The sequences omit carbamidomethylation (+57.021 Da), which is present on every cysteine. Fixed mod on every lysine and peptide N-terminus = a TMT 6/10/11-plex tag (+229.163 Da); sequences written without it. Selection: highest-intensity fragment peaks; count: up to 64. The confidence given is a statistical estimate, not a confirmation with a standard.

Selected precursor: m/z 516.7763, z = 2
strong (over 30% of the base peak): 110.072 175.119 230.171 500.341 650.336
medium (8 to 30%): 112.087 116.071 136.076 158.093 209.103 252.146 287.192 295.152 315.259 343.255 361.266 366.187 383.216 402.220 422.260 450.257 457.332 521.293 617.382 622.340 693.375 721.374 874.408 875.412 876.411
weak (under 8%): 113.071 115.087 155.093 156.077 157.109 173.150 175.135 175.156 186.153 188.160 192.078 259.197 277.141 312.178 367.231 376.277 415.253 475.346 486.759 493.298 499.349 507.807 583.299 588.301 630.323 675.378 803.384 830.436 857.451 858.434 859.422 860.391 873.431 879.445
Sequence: GYAEAHR
Certainty: 99%
Competing matches: n/a
Elemental formula: C42[13C]4H70N13[15N]O13 | Precursor error: +2.8 ppm | Explained intensity: 61% | Backbone bonds with an ion: 6 of 6 | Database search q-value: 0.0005 | Taxon: Homo sapiens | Observed mass: 1031.538 Da
Peak labels:
175.119: y1+
312.178: y2+
383.216: y3+
583.299: y5+
287.192: b1+
450.257: b2+
521.293: b3+
650.336: b4+
721.374: b5+
858.434: b6+
157.109: y1-H2O+
158.093: y1-NH3+
295.152: y2-NH3+
366.187: y3-NH3+
259.197: a1+
422.260: a2+
493.298: a3+
622.340: a4+
693.375: a5+
830.436: a6+
209.103: internal-AH
110.072: Imm-H
112.087: Imm-R-NH3
136.076: Imm-Y
230.171: intact tag

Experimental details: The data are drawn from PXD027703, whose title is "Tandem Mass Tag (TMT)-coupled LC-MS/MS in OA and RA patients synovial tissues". Derived from Homo sapiens. The sample: run type: fraction series; material: synovial tissue; mixed groups: rheumatoid arthritis pools and osteoarthritis pools; extract: high pH reversed-phase peptide fraction. Proteins were cut into peptides with trypsin. Mass spectrometer: Q Exactive. Fragmentation method: HCD.